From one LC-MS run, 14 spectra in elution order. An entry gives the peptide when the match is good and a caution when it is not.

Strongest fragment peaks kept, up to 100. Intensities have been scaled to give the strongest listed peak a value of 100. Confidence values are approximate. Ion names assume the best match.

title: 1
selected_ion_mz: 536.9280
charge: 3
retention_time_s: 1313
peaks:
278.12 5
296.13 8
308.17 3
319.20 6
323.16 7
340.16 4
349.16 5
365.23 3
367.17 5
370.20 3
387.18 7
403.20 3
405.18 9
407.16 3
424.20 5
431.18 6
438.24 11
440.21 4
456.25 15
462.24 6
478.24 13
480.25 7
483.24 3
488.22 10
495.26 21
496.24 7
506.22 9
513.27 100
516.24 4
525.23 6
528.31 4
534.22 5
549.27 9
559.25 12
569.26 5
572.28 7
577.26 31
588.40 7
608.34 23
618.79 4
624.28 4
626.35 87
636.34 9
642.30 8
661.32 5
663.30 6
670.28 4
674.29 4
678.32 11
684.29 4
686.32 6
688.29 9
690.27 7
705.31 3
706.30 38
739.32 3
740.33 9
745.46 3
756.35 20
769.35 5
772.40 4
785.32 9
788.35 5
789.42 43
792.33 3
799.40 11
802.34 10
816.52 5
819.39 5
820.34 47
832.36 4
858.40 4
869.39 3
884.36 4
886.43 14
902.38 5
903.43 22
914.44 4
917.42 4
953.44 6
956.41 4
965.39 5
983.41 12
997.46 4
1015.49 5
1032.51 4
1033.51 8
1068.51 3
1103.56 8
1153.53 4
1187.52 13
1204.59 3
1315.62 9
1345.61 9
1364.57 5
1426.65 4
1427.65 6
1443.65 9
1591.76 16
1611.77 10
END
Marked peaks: y3 (319.20); y4 (456.25); y5 (513.27); y6 (626.35); y7 (789.42); y9 (1032.51); y10 (1103.56); y11 (1204.59); b3 (405.18); b4 (506.22); b5 (577.26); b6 (706.30); b7 (820.34); b8 (983.41); b10 (1153.53); y4-H2O (438.24); y5-H2O (495.26); y5-NH3 (496.24); y6-H2O (608.34); y7-NH3 (772.40); y8-NH3 (886.43); y9-NH3 (1015.49); y12-H2O (1315.62); b4-H2O (488.22); b5-H2O (559.25); b6-CH4SO (642.30); b6-H2O (688.29); b7-CH4SO (756.35); b7-H2O (802.34); b8-H2O (965.39); a5 (549.27); int GHT-H2O (278.12); int GHT (296.13)
Plausible peptides:
1. M[+15.9949]KETAENYLGHTAK | confident

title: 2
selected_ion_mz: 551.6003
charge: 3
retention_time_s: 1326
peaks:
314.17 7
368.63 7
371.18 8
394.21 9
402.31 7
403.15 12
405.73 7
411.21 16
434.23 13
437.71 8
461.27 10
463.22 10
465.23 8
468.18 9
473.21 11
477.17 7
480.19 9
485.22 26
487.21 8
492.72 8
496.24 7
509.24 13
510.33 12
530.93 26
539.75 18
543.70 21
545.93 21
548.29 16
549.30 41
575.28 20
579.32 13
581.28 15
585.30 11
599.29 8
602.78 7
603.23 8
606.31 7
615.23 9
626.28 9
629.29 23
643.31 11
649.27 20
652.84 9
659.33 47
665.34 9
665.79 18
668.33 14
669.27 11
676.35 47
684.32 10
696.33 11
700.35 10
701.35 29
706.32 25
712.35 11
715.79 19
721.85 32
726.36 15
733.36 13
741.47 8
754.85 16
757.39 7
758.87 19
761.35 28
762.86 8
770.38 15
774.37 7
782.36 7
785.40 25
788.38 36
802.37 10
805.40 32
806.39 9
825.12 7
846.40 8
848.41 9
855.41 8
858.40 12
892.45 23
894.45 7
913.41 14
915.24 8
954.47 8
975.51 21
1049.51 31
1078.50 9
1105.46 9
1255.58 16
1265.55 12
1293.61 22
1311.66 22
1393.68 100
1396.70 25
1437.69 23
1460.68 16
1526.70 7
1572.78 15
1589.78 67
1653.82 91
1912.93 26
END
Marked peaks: y4 (461.27); y5 (548.29); y6 (676.35); y7 (805.40); y8 (892.45); y9 (1078.50); y9^2 (539.75); y12^2 (706.32); y13^2 (762.86); b5 (575.28); b6 (761.35); b7 (848.41); b12^2 (696.33); y6-NH3 (659.33); y7-NH3 (788.38); y8-H2O^2 (437.71); a6 (733.36); p-NH3^3 (545.93)
Plausible peptides:
1. KLGEM[+15.9949]WSEQSAKDK | confident

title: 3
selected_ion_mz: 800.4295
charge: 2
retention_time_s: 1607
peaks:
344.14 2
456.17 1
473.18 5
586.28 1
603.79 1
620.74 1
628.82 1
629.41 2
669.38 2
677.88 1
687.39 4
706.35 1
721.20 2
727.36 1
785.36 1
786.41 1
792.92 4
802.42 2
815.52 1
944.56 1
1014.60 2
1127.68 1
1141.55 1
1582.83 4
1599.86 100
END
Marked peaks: y7 (815.52); y9 (1014.60); y10 (1127.68); b3 (344.14); b4 (473.18); b7 (785.36); b10 (1141.55); y12-NH3^2 (677.88); p (1599.86)
Plausible peptides:
1. LDDEIAQKNNALKK | fairly confident

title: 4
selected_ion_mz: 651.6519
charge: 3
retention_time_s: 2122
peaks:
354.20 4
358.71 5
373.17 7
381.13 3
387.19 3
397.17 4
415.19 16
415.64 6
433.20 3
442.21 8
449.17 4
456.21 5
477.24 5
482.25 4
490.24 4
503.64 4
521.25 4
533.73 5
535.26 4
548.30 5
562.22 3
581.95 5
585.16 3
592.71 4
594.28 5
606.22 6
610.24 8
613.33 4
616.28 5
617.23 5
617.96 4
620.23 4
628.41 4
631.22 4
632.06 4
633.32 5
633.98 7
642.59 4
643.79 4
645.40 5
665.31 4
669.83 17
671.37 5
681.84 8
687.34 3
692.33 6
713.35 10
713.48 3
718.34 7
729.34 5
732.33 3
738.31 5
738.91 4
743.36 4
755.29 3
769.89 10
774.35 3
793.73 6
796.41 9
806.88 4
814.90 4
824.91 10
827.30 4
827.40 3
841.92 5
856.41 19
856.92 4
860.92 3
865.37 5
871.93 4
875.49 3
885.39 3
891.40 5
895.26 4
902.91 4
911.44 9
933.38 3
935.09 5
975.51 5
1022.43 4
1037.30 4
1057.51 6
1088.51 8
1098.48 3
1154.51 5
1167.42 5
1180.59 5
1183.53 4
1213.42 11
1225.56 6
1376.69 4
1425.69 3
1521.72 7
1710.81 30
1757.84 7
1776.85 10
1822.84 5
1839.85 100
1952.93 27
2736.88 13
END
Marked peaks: y5 (548.30); y8^2 (456.21); y11 (1225.56); y12^2 (669.83); y13 (1425.69); y13^2 (713.35); y14^2 (769.89); y15^2 (827.40); y16 (1710.81); y17 (1839.85); y9-CH4SO (975.51); y14-NH3 (1521.72); y17-NH3 (1822.84); y17-H2O^2 (911.44); b4-H2O (397.17); p (1952.93); int GDLS (373.17); int SLAD (387.19)
Plausible peptides:
1. LEGDLSLADKDM[+15.9949]TAKDSK | confident

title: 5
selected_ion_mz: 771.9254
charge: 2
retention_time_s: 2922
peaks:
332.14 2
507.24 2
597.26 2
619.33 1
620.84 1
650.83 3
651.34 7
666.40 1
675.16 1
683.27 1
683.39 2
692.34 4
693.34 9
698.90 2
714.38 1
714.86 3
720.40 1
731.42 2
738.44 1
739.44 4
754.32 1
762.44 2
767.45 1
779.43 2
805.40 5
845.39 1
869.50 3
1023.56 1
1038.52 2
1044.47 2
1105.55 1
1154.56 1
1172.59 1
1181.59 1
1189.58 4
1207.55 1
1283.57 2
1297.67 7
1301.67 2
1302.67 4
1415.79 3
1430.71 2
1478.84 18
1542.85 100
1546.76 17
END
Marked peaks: y6 (692.34); y7 (805.40); y12 (1301.67); y12^2 (651.34); b7 (738.44); b12 (1297.67); y8-CH4SO (869.50); p (1542.85)
Plausible peptides:
1. LKGPDVKLPDM[+15.9949]SVK | fairly confident

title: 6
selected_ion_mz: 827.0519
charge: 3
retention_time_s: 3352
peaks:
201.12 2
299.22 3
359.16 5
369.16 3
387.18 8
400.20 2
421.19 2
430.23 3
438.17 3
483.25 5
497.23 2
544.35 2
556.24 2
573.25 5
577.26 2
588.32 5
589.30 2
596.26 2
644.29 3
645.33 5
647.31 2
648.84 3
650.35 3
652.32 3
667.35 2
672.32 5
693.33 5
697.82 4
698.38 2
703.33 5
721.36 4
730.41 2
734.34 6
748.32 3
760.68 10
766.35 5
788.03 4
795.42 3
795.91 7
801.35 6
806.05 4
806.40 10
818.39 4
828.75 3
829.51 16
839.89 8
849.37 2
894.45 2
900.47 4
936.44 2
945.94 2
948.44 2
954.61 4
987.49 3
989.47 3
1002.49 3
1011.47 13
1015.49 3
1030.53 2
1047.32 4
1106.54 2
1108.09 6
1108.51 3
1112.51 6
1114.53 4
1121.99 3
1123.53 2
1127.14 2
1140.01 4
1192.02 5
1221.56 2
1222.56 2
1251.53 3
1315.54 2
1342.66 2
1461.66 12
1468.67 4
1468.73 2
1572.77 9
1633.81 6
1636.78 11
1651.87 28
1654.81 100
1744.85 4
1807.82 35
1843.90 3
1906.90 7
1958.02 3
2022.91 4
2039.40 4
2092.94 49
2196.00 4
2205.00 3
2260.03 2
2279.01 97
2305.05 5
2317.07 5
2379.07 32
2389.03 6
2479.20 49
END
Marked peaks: y5 (652.32); y11 (1222.56); y14^2 (766.35); y15^2 (839.89); y16 (1807.82); y17 (1906.90); y18^2 (1011.47); y19 (2092.94); y21 (2279.01); y21^2 (1140.01); b2 (201.12); b4 (387.18); b6 (573.25); b7 (672.32); b8 (801.35); b9 (948.44); b22 (2305.05); y20-NH3 (2205.00)
Plausible peptides:
1. VTGEADVEFATHEEAVAAM[+15.9949]SKDR | fairly confident

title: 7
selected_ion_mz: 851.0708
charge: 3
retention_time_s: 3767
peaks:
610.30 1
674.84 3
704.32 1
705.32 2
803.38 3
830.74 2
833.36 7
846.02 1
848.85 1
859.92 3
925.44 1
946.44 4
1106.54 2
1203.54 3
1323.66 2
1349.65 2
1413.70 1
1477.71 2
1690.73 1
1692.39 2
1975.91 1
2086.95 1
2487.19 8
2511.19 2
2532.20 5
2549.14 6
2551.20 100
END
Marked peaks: y6 (704.32); y7 (833.36); y8 (946.44); y10 (1203.54); b9 (1106.54); b10^2 (610.30); b11^2 (674.84); b12 (1477.71); b13^2 (803.38); b14^2 (859.92); b12-CH4SO (1413.70); p (2551.20)
Plausible peptides:
1. KKM[+15.9949]AQQM[+15.9949]LDLEEQLEEEEAAR | fairly confident

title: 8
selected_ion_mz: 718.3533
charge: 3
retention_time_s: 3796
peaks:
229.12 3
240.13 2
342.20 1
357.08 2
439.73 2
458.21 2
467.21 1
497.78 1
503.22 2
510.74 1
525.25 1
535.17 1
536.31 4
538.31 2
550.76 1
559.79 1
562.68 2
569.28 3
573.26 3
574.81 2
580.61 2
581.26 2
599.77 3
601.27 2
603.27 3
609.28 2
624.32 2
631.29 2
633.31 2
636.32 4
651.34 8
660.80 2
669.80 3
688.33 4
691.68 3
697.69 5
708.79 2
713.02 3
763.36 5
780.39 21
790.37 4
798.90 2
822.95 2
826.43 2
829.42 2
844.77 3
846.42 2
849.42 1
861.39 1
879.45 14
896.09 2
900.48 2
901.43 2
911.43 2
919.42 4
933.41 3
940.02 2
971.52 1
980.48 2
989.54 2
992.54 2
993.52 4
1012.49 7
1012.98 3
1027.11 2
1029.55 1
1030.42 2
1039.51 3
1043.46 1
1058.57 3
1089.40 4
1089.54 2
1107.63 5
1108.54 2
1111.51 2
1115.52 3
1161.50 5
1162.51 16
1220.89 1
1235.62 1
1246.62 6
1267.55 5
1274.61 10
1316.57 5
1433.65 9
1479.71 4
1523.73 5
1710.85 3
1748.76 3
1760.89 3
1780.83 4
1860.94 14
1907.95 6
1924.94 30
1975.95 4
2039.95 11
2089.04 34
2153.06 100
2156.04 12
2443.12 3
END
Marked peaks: y4 (536.31); y5 (651.34); y6 (780.39); y7 (879.45); y8 (992.54); y10 (1235.62); y16 (1924.94); y17 (2039.95); b10 (1161.50); b10^2 (581.26); b11 (1274.61); y6-NH3 (763.36); y9-H2O (1089.54); y14-NH3^2 (846.42); y16-CH4SO (1860.94); y17-CH4SO (1975.95); p (2153.06); int LVE (342.20)
Plausible peptides:
1. LDSELRGM[+15.9949]QDLVEDFKNK | fairly confident

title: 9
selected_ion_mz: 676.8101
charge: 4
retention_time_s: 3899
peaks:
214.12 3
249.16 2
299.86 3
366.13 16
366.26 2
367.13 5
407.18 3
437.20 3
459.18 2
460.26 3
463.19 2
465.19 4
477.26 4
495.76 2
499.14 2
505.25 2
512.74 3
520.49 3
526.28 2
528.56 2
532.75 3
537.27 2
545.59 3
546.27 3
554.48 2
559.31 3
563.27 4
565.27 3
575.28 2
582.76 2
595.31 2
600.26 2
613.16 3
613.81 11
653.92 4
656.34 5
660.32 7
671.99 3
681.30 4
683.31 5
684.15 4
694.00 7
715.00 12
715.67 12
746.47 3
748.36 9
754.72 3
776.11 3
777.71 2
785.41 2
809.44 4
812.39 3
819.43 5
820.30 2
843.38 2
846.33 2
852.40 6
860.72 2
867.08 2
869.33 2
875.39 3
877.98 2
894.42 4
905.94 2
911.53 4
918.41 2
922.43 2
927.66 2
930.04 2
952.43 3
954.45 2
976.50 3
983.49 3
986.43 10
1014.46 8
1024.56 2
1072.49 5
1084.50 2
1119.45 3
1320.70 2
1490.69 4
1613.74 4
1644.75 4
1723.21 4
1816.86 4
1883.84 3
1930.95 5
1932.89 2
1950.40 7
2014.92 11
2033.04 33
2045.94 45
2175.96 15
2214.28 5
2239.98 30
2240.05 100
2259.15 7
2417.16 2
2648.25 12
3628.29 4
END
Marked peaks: y7 (819.43); y10^2 (613.81); y17 (2045.94); y18^3 (715.00); y19 (2240.05); b3 (366.13); b4 (465.19); y17-H2O^2 (1014.46)
Plausible peptides:
1. SYDVPPPPM[+15.9949]EPDHPFYSNISKDR | fairly confident

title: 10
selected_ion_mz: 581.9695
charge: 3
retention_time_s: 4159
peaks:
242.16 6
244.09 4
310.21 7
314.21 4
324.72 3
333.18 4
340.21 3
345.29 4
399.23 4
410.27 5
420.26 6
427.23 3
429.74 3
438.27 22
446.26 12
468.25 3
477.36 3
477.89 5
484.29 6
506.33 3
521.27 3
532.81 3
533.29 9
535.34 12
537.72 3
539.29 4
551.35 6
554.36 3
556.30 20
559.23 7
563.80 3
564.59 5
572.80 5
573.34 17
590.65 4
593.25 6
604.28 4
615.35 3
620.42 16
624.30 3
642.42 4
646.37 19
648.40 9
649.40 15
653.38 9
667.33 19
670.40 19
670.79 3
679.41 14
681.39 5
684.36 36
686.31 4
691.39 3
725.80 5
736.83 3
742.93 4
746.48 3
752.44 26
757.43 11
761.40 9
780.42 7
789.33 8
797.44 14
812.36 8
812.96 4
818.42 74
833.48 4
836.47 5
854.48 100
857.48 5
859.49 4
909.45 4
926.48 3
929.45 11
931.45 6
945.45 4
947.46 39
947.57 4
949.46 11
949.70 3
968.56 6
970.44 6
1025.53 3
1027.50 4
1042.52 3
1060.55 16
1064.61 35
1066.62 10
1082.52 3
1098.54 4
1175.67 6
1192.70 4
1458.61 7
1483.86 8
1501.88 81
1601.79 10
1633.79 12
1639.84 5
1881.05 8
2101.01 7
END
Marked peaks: y3 (333.18); y4 (446.26); y5 (533.29); y6 (646.37); y7 (761.40); y8 (818.42); y9 (947.46); y10 (1060.55); b6 (556.30); b7 (684.36); b8 (797.44); b8^2 (399.23); b9 (926.48); b11 (1098.54); y9-H2O (929.45); y10-H2O (1042.52); b5-NH3 (468.25); b7-NH3 (667.33); b8-NH3 (780.42); b9-NH3 (909.45)
Plausible peptides:
1. AKLDGAQLEGDLSLADK | confident
Likely also present: LQPVLQPLPSPGVGGKR, 3+, precursor 581.68. Ions: b5 (551.35); y6 (573.34); y7 (670.40); b6 (679.41); y8 (757.43); y9 (854.48); y11 (1064.61); y15 (1501.88)

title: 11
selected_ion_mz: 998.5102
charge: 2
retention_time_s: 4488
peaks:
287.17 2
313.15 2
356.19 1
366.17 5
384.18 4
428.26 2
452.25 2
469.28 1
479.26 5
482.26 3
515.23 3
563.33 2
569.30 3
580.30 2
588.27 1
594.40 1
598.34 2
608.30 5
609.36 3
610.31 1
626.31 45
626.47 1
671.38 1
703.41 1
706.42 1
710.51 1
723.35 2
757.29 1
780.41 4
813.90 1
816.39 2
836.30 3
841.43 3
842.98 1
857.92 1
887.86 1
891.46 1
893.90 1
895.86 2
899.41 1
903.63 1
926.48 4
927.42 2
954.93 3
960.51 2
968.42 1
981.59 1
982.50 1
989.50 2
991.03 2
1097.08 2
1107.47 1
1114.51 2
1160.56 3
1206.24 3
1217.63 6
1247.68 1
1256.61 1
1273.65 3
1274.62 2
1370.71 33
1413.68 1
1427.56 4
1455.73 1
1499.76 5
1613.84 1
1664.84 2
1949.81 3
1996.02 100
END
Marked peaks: y13 (1273.65); y14 (1370.71); y15 (1499.76); y19^2 (926.48); b4 (313.15); b7 (626.31); b8 (723.35); y13-NH3 (1256.61); b5-H2O (366.17); b6-H2O (479.26); b7-H2O (608.30); p-H2O^2 (989.50); p (1996.02); int PAALE (482.26)
Plausible peptides:
1. SGPAALEPGPSESLTASSPLK | fairly confident

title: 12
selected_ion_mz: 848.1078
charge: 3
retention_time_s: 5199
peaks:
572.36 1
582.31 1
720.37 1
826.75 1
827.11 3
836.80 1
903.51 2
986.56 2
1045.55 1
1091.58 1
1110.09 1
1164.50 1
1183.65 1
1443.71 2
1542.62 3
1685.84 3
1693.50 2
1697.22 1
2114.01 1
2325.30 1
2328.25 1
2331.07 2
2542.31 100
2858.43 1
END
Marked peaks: b7 (903.51); b9 (1091.58); p (2542.31)
Plausible peptides:
1. RIQTYLQSTKPIIDLYEEM[+15.9949]GK | tentative

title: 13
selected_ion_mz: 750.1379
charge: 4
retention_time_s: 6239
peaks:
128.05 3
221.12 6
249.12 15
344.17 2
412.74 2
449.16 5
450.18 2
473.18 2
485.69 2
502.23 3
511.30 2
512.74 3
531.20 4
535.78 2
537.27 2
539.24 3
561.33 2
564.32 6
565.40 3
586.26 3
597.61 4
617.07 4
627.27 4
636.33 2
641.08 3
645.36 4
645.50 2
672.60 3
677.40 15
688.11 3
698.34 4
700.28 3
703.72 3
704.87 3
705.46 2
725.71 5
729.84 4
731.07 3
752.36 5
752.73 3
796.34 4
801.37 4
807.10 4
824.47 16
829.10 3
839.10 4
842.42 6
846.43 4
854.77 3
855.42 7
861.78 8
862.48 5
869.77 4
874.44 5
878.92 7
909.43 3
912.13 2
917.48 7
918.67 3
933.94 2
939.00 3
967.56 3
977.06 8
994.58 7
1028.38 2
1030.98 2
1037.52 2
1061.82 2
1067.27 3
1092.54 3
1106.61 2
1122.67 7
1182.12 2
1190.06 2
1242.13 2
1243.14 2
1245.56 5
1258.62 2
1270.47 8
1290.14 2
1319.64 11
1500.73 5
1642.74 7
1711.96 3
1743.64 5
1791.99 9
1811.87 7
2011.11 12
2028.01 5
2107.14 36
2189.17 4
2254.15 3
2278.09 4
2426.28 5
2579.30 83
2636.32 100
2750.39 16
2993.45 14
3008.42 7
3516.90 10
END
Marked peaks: y4 (564.32); y5 (677.40); y6 (824.47); y6^2 (412.74); y8 (994.58); y18 (2107.14); y19 (2254.15); y23 (2579.30); y23^2 (1290.14); y24 (2636.32); b2 (249.12); b20^2 (1030.98); a2 (221.12)
Plausible peptides:
1. TFIGPGGNM[+15.9949]PGYLRPETAQGIFLNFKR | fairly confident

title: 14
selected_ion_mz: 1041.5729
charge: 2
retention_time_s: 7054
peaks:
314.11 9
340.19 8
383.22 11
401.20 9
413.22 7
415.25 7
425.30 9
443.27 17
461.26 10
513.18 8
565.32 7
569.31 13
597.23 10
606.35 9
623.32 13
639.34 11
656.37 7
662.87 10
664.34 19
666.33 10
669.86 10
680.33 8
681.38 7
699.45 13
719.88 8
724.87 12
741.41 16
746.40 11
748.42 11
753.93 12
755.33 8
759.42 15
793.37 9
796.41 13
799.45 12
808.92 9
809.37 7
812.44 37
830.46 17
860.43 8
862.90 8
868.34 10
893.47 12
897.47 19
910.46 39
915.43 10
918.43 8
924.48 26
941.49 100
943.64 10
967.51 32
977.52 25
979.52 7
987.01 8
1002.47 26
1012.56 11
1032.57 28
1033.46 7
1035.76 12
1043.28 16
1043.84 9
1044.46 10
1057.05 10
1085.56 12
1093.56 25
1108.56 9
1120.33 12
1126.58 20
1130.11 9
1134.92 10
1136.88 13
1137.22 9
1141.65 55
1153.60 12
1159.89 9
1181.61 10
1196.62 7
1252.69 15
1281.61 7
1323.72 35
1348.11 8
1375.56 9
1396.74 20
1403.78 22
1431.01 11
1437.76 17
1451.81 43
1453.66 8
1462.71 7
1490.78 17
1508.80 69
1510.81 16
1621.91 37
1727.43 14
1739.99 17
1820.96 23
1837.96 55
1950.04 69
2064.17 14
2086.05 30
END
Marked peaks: y4 (461.26); y8 (759.42); y9 (830.46); y12 (1141.65); b9 (941.49); b12 (1252.69); b13 (1323.72); b15 (1437.76); b16 (1508.80); b17 (1621.91); b19 (1837.96); y8-H2O (741.41); y9-H2O (812.44); y15-H2O (1451.81); b8-NH3 (796.41); b9-NH3 (924.48); b16-H2O (1490.78); b16-NH3^2 (746.40); b19-NH3 (1820.96); b20-NH3^2 (967.51); p-H2O^2 (1032.57); int AELS (401.20)
Plausible peptides:
1. GKVQAELSQPLTAGGAISELL | fairly confident

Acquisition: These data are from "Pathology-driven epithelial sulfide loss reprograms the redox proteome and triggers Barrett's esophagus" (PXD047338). The biological material was derived from Homo sapiens. Sample details: material: esophageal biopsy. Protein digestion was performed with trypsin. Measured on timsTOF Pro 2.